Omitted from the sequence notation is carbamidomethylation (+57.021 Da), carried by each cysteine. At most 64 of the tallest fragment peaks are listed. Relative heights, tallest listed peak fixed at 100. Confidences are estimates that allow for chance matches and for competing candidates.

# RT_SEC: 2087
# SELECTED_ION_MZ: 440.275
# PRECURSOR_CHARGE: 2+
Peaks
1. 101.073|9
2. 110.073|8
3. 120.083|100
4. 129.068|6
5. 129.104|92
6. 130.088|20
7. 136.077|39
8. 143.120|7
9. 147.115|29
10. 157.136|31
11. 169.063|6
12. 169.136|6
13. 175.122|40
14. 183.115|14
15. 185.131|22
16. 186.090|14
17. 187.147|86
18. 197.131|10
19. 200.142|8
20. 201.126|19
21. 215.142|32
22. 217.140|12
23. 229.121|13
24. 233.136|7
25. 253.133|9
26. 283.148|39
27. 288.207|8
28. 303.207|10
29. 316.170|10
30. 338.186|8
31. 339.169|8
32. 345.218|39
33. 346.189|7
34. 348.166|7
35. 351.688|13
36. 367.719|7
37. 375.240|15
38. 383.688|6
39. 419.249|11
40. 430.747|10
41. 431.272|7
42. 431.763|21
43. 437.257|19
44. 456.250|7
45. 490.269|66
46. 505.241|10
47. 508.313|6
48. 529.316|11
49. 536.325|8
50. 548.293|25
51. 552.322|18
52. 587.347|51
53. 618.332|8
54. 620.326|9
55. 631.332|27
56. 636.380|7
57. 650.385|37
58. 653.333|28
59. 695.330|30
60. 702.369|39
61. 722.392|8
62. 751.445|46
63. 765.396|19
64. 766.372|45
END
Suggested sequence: KTSFLGVK (confident, 98%)
Theoretical neutral mass: 878.5226 Da; Backbone bonds with an ion: 4 of 7; Precursor neutral mass: 878.535 Da
Ions assigned:
120.083  imm F
130.088  y1-NH3
147.115  y1
303.207  y3
431.763  p-NH3²⁺
650.385  y6
751.445  y7

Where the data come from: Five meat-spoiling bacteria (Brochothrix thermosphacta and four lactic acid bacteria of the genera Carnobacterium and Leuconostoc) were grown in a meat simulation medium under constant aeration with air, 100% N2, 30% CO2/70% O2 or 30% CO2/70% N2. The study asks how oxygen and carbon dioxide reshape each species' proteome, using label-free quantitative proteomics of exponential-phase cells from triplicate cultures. Recorded for this sample: material: bacterial cells; medium: meat simulation medium; time: exponential growth phase. The peptides come from proteins digested with trypsin. These are HCD spectra acquired on Q Exactive HF-X.